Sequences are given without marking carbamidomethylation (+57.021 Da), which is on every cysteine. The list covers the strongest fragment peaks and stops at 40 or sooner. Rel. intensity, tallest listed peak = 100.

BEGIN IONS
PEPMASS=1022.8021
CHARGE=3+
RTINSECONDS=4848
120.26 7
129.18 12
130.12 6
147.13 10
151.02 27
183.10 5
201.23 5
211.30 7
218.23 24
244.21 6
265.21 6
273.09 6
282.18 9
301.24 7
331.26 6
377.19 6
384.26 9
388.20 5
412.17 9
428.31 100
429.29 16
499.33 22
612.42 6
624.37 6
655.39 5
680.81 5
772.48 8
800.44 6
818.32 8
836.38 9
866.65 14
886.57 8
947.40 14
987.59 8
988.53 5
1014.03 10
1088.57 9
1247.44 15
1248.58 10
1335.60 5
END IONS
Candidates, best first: none found

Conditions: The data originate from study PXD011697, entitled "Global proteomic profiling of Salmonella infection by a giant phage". The sample was taken from Salmonella phage SPN3US. Experimental condition: material: cells; medium: M9CA medium with glucose. The digesting enzyme was trypsin. Source instrument: Orbitrap Fusion Lumos. Expect fragment mass errors of up to 0.5 m/z.